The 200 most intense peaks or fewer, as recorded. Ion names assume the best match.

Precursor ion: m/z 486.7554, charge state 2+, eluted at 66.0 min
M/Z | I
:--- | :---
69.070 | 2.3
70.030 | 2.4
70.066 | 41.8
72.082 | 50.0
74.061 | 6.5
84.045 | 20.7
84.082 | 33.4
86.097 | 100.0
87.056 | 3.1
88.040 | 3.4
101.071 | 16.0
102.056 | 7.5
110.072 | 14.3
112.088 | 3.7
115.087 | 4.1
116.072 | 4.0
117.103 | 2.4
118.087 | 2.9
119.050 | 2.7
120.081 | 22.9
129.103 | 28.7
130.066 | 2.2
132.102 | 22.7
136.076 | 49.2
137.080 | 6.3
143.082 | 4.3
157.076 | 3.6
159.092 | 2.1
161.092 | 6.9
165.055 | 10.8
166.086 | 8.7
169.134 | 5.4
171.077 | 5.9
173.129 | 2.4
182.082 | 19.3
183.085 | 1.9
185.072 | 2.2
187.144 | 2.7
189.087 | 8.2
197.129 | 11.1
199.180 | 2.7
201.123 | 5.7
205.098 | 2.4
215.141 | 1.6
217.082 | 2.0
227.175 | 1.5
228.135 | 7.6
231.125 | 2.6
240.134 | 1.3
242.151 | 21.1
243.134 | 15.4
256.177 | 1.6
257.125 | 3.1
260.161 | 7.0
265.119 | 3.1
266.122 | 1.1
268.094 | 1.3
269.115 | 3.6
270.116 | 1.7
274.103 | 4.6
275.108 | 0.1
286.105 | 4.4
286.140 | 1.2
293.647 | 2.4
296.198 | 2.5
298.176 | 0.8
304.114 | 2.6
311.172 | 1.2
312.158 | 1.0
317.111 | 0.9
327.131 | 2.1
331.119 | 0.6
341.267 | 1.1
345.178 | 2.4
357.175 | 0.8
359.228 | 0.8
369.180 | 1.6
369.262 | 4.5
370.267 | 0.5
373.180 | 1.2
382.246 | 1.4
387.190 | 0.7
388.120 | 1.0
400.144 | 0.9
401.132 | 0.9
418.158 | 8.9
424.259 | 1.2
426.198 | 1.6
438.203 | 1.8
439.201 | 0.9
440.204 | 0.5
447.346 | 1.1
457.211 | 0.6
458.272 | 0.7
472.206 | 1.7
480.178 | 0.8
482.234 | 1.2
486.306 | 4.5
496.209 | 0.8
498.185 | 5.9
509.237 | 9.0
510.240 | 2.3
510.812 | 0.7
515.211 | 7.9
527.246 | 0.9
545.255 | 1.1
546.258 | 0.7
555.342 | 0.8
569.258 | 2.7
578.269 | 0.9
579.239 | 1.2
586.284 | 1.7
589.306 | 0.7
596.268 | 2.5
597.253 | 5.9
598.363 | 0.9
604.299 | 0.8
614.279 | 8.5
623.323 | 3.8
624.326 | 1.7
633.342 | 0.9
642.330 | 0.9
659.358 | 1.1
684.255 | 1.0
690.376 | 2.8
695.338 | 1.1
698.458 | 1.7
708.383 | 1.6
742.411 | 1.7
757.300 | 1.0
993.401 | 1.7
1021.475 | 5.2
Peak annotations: immonium L/I = 86.097, immonium V = 72.082, immonium P = 70.066, y1 = 132.102, y2-H2O = 242.151, immonium Q-NH3 = 84.045, immonium Q = 101.071, y2-NH3 = 243.134, int(PV) = 197.129, b4 = 418.158, b6 = 614.279, b2 = 189.087, b5 = 515.211, int(VQ) = 228.135, y2 = 260.161, a2 = 161.092, a1 = 74.061, b2-H2O = 171.077, b5-NH3 = 498.185, b6-NH3 = 597.253, int(PV-CO) = 169.134, b3-H2O = 286.105, immonium D = 88.040, immonium N = 87.056, b3 = 304.114, int(PVV) = 296.198, b6-H2O = 596.268, int(DNP) = 327.131, a6 = 586.284, int(DNPV) = 426.198, int(PVVQ) = 424.259, int(NPV) = 311.172, b7-H2O = 695.338, int(SDN) = 317.111, b4-H2O = 400.144, b4-NH3 = 401.132, y3 = 359.228
Leading candidate: TSDNPVVQL 99%
Monoisotopic mass: 971.4924 Da
Precursor mass error: +4.0 ppm
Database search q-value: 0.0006
From protein: Importin subunit alpha-4 (KPNA3, O00505)
Precursor neutral mass: 971.496 Da
Order not shown by the fragments: T1-S2

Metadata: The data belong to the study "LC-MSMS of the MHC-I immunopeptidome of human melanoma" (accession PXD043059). Sample from Homo sapiens. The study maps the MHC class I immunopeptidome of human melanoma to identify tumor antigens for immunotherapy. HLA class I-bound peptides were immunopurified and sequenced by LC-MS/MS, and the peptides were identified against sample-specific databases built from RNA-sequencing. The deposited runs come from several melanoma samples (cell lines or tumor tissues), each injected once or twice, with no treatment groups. Conditions of this sample: extract: MHC class I immunoprecipitated peptides. Protease: none. MS used: orbitrap.